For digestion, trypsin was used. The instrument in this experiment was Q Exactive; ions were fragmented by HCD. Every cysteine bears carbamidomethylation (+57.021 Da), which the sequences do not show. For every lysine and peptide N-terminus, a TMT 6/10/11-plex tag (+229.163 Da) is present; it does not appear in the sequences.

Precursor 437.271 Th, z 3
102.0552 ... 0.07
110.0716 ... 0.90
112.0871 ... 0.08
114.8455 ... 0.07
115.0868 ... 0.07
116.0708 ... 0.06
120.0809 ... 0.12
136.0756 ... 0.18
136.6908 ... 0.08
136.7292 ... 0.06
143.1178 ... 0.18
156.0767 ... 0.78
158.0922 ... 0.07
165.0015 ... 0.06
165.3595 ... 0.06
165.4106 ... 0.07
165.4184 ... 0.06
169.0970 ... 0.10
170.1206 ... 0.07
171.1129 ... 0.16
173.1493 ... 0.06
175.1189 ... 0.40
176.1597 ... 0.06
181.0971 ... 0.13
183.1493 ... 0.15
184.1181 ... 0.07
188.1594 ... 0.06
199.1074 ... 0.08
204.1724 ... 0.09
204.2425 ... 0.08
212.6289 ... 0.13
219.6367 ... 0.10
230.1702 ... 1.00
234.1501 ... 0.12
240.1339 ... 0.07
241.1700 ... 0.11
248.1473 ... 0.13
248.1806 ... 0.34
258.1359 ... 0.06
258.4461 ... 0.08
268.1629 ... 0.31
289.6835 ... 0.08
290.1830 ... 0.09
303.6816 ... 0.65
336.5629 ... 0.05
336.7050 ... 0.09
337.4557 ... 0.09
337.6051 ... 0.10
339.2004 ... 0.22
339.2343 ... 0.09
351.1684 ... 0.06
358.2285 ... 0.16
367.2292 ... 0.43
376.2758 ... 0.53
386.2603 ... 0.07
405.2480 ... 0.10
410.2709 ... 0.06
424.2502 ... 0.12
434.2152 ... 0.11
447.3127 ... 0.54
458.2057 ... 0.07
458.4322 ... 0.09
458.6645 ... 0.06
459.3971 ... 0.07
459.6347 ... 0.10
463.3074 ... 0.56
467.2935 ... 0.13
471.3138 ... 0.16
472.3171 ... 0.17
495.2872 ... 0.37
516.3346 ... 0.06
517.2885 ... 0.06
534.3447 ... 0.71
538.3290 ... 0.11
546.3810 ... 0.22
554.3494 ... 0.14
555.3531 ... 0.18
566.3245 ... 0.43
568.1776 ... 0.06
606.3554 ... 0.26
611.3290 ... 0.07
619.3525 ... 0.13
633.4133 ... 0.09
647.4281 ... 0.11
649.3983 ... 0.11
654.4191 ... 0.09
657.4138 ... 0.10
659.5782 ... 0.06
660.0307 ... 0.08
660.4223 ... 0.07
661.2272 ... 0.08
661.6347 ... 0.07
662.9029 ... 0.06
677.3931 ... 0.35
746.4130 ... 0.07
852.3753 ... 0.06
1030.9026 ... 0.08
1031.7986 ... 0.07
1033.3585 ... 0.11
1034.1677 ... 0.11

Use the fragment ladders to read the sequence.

Precursor: m/z 437.271; charge: 3+; neutral mass: 1308.791 Da.

y-ion series, C-terminus onward, starting at 19.018 (water plus a proton):
y1 376.2758: +357.2580 = K(+229.16)
y2 463.3074: +87.0316 = S
y3 534.3447: +71.0373 = A
y4 633.4133: +99.0686 = V
Taking the last y ion from MH+ leaves 676.39 = a gap of unknown composition

From a start of one proton (1.007), the b ions read from the N-terminal end:
b1 367.2292: +366.2219 = H with the terminal +229.16
b ion 606.3554: +239.1262 = a gap of unknown composition
b ion 677.3931: +71.0377 = A

Together the steps give H{239.1262}AVASK, with each open stretch written as its mass.

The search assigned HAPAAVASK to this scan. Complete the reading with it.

APA weighs 239.127, for the gap of 239.1262.
Its calculated mass is 1308.792 Da, and the precursor gives 1308.791.

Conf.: 0.99
Annotated peaks: 376.28 y1 +K | 463.31 y2 +S | 534.34 y3 +A | 633.41 y4 +V | 367.23 b1 +H | 184.12 b1++ | 219.64 b2++ +A | 268.16 b3++ +P | 606.36 b4 +A | 303.68 b4++ | 677.39 b5 +A | 339.20 b5++ | 424.25 b7++ +VA | 516.33 y3-H2O | 339.23 a1 | 410.27 a2 | 649.40 a5 | 240.13 int(APA) | 110.07 H immonium | 230.17 tag ion